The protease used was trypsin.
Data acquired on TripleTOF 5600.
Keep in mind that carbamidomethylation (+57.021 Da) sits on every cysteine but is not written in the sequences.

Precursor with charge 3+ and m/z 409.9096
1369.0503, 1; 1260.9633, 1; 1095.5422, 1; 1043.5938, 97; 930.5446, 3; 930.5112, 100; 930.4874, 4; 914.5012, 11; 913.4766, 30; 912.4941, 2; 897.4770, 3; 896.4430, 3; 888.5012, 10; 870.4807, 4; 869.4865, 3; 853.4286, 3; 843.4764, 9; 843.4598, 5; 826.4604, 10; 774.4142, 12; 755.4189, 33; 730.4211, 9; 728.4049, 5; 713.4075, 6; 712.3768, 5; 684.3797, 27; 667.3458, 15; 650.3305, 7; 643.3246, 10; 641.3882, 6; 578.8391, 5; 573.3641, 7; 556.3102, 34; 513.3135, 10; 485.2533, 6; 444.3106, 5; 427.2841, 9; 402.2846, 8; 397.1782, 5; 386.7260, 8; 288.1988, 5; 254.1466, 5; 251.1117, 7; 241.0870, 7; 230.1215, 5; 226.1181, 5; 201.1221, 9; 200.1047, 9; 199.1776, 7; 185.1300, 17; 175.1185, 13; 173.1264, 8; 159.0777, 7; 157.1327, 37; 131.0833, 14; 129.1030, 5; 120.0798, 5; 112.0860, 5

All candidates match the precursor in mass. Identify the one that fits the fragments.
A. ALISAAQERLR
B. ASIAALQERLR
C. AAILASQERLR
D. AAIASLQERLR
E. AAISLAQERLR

(A)
The b and y ion matches total 9 for A, 5 for B, 4 for C, 4 for D and 5 for E.

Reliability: near certain
Matched peaks: 175.1185 is y1; 288.1988 is y2; 444.3106 is y3; 386.7260 is y6++; 843.4764 is y7; 930.5112 is y8; 1043.5938 is y9; 578.8391 is y10++; 185.1300 is b2; 427.2841 is y3-NH3; 556.3102 is y4-NH3; 684.3797 is y5-NH3; 755.4189 is y6-NH3; 826.4604 is y7-NH3; 912.4941 is y8-H2O; 913.4766 is y8-NH3; 157.1327 is a2; 159.0777 is int(SA); 173.1264 is int(IS-CO); 200.1047 is int(AQ); 201.1221 is int(IS); 112.0860 is Imm-R-NH3